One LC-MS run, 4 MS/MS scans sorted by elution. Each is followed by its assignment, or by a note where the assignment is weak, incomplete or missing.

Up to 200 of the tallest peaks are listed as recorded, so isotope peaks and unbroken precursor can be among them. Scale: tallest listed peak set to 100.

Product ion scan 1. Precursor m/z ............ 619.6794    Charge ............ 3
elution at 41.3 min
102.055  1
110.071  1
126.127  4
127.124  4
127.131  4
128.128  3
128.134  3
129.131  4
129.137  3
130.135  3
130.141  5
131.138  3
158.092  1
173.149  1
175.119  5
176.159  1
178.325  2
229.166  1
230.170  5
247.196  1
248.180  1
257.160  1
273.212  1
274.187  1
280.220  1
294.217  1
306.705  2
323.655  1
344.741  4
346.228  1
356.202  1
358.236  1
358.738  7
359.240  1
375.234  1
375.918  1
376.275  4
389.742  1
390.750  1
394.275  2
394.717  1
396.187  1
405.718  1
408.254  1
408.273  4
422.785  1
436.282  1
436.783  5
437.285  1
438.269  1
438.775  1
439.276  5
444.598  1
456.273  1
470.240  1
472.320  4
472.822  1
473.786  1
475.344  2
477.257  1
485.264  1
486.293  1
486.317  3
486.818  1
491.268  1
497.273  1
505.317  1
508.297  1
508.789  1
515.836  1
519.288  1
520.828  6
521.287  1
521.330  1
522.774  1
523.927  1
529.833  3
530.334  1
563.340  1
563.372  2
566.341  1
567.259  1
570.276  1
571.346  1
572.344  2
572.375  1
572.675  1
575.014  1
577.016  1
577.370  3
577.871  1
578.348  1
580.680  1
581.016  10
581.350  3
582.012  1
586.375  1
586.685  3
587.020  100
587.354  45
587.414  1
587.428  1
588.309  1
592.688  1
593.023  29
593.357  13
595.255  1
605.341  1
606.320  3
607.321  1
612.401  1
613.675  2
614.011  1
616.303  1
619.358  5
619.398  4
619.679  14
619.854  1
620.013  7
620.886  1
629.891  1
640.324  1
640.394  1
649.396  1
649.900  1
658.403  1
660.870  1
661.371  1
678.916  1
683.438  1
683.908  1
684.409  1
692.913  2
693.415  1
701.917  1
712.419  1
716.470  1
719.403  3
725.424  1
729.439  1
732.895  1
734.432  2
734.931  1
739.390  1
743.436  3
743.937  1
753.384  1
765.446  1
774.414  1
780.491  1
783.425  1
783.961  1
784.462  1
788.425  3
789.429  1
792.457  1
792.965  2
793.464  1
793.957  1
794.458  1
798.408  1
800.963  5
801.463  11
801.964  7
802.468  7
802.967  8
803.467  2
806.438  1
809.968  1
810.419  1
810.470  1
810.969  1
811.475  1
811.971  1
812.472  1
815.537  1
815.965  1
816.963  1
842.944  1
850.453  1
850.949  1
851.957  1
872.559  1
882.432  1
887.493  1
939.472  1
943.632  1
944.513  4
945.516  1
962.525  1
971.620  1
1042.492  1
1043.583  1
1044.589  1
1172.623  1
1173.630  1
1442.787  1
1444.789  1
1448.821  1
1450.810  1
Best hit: [TMT6plex]-K[TMT6plex]EVGVS[Phospho]ISGSTVR, probability 99%
Peaks accounted for: 587.02: precursor-98^3+, 587.35: precursor-98^3+ iso1, 619.68: precursor^3+, 358.74: b2^2+, 620.01: precursor^3+ iso1, 520.83: b6-98^2+, 175.12: y1, 230.17: tag ion, 130.14: reporter, 436.78: b4^2+, 408.27: b3^2+, 126.13: reporter, 127.12: reporter, 944.51: y10-98, 129.13: reporter, 127.13: reporter, 486.32: b5^2+, 130.14: reporter, 128.13: reporter, 788.43: y8-98, 128.13: reporter, 606.32: y6, 719.40: y7, 129.14: reporter, 131.14: reporter, 743.44: b11-98^2+, 577.37: b7-98^2+, 692.91: b10-98^2+, 613.68: precursor-18^3+, 792.97: b12-98^2+, 521.33: b6-98^2+ iso1, 1172.62: y12-98, 519.29: y5, 1043.58: y11-98, 359.24: b2^2+ iso1, 649.40: b9-98^2+, 437.29: b4^2+ iso1, 793.46: b12-98^2+ iso1, 294.22: b1^2+, 693.42: b10-98^2+ iso1, 887.49: y9-98, 486.82: b5^2+ iso1, 577.87: b7-98^2+ iso1, 588.31: y6-18, 945.52: y10-98 iso1, 587.43: b1, 158.09: y1-17, 102.06: imm(E), 1044.59: y11-98 iso1, 872.56: b4, 257.16: y2-17, 394.72: y8-98^2+, 649.90: b9-98^2+ iso1, 732.90: b10-18^2+, 274.19: y2, 943.63: a5, 971.62: b5, 716.47: b2, 614.01: precursor-18^3+ iso1, 661.37: b8-18^2+ iso1, 789.43: y8-98 iso1, 1173.63: y12-98 iso1, 815.54: b3, 375.23: y3, 660.87: b8-18^2+, 743.94: b11-98^2+ iso1, 607.32: y6 iso1, 783.43: b11-18^2+, 1042.49: y10

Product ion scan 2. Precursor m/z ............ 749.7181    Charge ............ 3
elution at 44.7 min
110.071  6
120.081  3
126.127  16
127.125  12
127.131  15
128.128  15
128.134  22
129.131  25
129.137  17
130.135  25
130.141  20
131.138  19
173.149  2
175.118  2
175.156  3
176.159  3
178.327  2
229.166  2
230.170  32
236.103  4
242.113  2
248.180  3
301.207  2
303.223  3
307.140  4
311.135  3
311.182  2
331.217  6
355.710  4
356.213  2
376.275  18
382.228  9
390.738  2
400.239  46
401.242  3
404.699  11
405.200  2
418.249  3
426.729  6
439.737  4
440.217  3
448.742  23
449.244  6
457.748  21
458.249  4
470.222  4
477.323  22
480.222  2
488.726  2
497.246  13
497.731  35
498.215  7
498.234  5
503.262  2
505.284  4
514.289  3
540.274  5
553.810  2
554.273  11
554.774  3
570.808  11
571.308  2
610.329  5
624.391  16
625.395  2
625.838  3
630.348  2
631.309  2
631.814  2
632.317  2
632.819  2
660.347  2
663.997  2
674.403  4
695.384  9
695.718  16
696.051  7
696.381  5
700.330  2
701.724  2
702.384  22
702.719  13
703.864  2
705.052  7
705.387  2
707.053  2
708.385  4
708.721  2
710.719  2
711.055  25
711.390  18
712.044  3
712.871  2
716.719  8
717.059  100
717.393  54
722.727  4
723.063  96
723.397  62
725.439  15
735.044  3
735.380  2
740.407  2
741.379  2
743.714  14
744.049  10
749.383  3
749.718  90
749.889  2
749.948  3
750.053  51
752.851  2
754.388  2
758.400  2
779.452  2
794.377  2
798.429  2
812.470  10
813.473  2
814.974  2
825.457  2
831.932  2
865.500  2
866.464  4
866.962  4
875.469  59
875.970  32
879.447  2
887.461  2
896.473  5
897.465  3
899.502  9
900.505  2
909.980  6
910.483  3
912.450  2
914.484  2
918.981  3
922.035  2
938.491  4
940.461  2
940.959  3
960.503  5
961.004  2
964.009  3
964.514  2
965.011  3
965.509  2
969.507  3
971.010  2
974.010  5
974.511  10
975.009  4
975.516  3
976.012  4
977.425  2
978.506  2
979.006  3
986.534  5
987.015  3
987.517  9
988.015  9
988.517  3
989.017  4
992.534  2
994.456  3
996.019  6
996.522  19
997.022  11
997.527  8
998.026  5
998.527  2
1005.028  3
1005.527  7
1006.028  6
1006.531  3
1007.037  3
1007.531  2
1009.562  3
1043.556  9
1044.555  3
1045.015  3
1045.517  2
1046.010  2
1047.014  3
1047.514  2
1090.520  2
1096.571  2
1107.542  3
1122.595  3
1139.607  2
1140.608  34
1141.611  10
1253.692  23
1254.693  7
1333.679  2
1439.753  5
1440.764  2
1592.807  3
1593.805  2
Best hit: [TMT6plex]-TS[Phospho]PGRADLPGSSSTFTK[TMT6plex], probability 99%
Peaks accounted for: 717.06: precursor-98^3+, 749.72: precursor^3+, 875.47: y15^2+, 717.39: precursor-98^3+ iso1, 750.05: precursor^3+ iso1, 400.24: b2-98, 497.73: b7^2+, 1140.61: y9, 230.17: tag ion, 875.97: y15^2+ iso1, 129.13: reporter, 130.14: reporter, 448.74: b7-98^2+, 1253.69: y10, 477.32: y2, 128.13: reporter, 130.14: reporter, 131.14: reporter, 376.28: y1, 129.14: reporter, 126.13: reporter, 624.39: y3, 725.44: y4, 127.13: reporter, 128.13: reporter, 743.71: precursor-18^3+, 497.25: int(PGRAD), 127.13: reporter, 554.27: b8^2+, 404.70: b5^2+, 570.81: y9^2+, 812.47: y5, 744.05: precursor-18^3+ iso1, 1141.61: y9 iso1, 899.50: y6, 1043.56: y8, 1254.69: y10 iso1, 498.22: b2, 331.22: b1, 909.98: y16-98^2+, 449.24: b7-98^2+ iso1, 498.23: b7^2+ iso1, 986.53: y7, 1439.75: y12, 896.47: b7-98, 610.33: int(PGRADL), 866.96: y15-18^2+ iso1, 866.46: y15-18^2+, 505.28: b8-98^2+, 355.71: b5-98^2+, 470.22: a2, 554.77: b8^2+ iso1, 1122.60: y9-18, 401.24: b2-98 iso1, 440.22: b6^2+, 1009.56: b8-98, 303.22: a1, 120.08: imm(F), 910.48: y16-98^2+ iso1, 1107.54: b8, 969.51: y7-17, 1044.56: y8 iso1, 625.84: b11-98^2+, 994.46: b7, 571.31: y9^2+ iso1, 813.47: y5 iso1, 752.85: b13-18^2+, 900.51: y6 iso1, 356.21: b5-98^2+ iso1, 311.18: int(PGR), 631.31: b10^2+, 632.32: b10^2+ iso2, 553.81: b9-98^2+, 1090.52: b8-17, 242.11: int(PGS), 977.43: b7-17, 405.20: b5^2+ iso1, 1440.76: y12 iso1, 488.73: b7-18^2+, 798.43: y13^2+, 631.81: b10^2+ iso1, 625.40: y3 iso1, 632.82: b10^2+ iso3, 712.87: b13-98^2+

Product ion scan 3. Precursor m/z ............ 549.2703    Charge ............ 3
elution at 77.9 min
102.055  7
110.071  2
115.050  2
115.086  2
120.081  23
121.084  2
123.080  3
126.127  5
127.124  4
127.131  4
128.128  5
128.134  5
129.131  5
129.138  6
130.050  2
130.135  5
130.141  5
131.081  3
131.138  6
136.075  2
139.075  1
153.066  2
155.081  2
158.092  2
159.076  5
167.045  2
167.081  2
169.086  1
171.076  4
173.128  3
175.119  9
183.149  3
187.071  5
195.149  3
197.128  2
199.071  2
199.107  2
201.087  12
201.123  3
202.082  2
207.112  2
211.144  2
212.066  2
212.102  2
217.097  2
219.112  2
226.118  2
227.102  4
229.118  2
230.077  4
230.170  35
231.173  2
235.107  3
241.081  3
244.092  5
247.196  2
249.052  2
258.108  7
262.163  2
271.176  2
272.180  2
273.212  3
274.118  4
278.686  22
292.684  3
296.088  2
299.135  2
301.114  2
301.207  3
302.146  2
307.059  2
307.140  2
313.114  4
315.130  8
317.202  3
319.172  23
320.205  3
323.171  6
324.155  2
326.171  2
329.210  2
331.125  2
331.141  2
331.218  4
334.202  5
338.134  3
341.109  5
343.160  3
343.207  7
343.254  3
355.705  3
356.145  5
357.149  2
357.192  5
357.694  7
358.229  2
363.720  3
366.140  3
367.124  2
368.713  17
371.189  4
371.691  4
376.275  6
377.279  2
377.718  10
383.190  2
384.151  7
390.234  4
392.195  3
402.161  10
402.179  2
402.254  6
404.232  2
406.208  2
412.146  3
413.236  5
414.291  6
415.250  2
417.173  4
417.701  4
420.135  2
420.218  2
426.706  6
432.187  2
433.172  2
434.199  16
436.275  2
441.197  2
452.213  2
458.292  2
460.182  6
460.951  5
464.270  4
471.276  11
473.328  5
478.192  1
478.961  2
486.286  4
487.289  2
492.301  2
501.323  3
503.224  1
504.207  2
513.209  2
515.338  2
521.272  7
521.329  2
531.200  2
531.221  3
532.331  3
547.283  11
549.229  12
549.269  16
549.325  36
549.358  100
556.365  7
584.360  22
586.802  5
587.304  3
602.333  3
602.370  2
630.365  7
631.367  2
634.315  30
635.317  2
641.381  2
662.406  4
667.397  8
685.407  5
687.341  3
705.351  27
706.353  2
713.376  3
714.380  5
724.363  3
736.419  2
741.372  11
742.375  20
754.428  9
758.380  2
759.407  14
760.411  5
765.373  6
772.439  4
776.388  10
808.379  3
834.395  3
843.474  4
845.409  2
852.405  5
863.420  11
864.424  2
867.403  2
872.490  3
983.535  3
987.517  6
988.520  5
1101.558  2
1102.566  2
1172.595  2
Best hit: [TMT6plex]-TAS[Phospho]LTSAASIDGSR, probability 99%
Peaks accounted for: 230.17: tag ion, 634.32: y6, 705.35: y7, 319.17: y3, 584.36: b4-98, 434.20: y4, 549.27: precursor^3+, 547.28: y5, 863.42: y9, 471.28: b3-98, 776.39: y8, 175.12: y1, 131.14: reporter, 765.37: b5-18, 402.25: b2, 129.14: reporter, 852.41: b6-18, 126.13: reporter, 128.13: reporter, 130.14: reporter, 685.41: b5-98, 128.13: reporter, 129.13: reporter, 130.14: reporter, 127.13: reporter, 772.44: b6-98, 331.22: b1, 843.47: b7-98, 417.17: y4-17, 127.12: reporter, 687.34: y7-18, 845.41: y9-18, 635.32: y6 iso1, 158.09: y1-17, 231.17: tag ion iso1, 706.35: y7 iso1, 302.15: y3-17, 758.38: y8-18, 864.42: y9 iso1

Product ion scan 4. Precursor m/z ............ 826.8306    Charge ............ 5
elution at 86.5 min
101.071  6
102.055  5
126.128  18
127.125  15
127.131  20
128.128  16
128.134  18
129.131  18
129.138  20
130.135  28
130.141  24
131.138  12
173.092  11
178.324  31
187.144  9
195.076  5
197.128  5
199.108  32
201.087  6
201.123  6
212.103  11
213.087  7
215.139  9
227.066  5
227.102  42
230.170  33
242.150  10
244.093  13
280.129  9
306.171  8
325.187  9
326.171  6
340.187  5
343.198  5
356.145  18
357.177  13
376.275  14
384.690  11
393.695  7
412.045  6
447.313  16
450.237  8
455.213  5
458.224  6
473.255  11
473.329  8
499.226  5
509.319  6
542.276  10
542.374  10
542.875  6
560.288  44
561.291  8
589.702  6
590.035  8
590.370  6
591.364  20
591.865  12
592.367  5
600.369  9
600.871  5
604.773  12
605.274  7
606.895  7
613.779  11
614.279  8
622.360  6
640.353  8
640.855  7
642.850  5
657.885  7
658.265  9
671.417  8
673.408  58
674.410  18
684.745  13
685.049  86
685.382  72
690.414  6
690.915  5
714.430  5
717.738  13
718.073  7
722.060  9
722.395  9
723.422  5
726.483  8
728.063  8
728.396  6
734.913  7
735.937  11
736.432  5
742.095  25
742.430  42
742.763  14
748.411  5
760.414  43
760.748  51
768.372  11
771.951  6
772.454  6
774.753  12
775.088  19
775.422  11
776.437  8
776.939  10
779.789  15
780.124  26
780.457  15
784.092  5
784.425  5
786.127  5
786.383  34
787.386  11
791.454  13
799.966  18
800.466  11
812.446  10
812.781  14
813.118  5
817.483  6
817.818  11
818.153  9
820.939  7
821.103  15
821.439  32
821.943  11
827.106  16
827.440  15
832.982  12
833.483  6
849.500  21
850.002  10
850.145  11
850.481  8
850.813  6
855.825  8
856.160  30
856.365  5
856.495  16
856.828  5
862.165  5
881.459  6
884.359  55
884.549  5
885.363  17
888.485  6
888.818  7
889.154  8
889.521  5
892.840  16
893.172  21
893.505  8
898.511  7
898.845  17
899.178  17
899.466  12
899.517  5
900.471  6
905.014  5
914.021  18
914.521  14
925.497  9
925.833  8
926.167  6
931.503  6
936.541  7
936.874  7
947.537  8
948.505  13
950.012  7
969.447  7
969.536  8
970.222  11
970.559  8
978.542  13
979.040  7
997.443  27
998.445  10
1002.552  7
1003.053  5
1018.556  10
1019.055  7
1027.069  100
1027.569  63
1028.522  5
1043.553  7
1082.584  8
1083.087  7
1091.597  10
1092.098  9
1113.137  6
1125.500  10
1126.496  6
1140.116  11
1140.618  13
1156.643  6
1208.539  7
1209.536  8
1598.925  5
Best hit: [TMT6plex]-SSSS[Phospho]PELQTLQDILGDLGDK[TMT6plex]IDIGRLS[Phospho]PEAK[TMT6plex], probability 35%; else [TMT6plex]-SSS[Phospho]SPELQTLQDILGDLGDK[TMT6plex]IDIGRLS[Phospho]PEAK[TMT6plex], probability 20%; else [TMT6plex]-SS[Phospho]SSPELQTLQDILGDLGDK[TMT6plex]IDIGRLS[Phospho]PEAK[TMT6plex], probability 15%; else [TMT6plex]-S[Phospho]SSSPELQTLQDILGDLGDK[TMT6plex]IDIGRLS[Phospho]PEAK[TMT6plex], probability 10%
Localization is not certain.
Peaks accounted for (top candidate): 673.41: y4, 884.36: b6, 560.29: b4-98, 742.43: y5-98, 786.38: b6-98, 230.17: tag ion, 130.14: reporter, 997.44: b7, 130.14: reporter, 129.14: reporter, 591.36: y9-98^2+, 127.13: reporter, 775.09: y17^3+ iso1, 129.13: reporter, 674.41: y4 iso1, 126.13: reporter, 128.13: reporter, 885.36: b6 iso1, 128.13: reporter, 447.31: y2, 127.13: reporter, 812.78: y18^3+ iso1, 376.28: y1, 357.18: int(LQD), 591.87: y9-98^2+ iso1, 131.14: reporter, 774.75: y17^3+, 899.47: b7-98, 787.39: b6-98 iso1, 473.26: b3-18, 775.42: y17^3+ iso2, 850.15: y19^3+, 812.45: y18^3+, 1125.50: b8, 998.45: b7 iso1, 325.19: int(LQT-18), 658.27: b4, 1209.54: b9-18 iso1, 561.29: b4-98 iso1, 640.35: y9^2+, 850.48: y19^3+ iso1, 889.15: y20^3+ iso2, 1002.55: y23^3+, 1208.54: b9-18, 640.86: y9^2+ iso1, 969.45: a7, 888.82: y20^3+ iso1, 900.47: b7-98 iso1, 888.49: y20^3+, 458.22: int(TLQD), 850.81: y19^3+ iso2, 101.07: imm(Q), 622.36: y12^3+, 1126.50: b8 iso1, 343.20: int(LQT), 813.12: y18^3+ iso2, 856.37: a6, 592.37: y9-98^2+ iso2, 102.06: imm(E), 340.19: int(PEL)

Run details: The sample was prepared from Mus musculus. The sample: strain: C57BL/6J; material: quadriceps muscle; extract: TiO2 phosphopeptide enrichment (acetyl-lysine flow-through); sex: female; mixed groups: young, aged, aged + Corylin, pooled reference. Proteins were proteolysed with trypsin. The mass spectrometer used for acquisition was Orbitrap Fusion Lumos.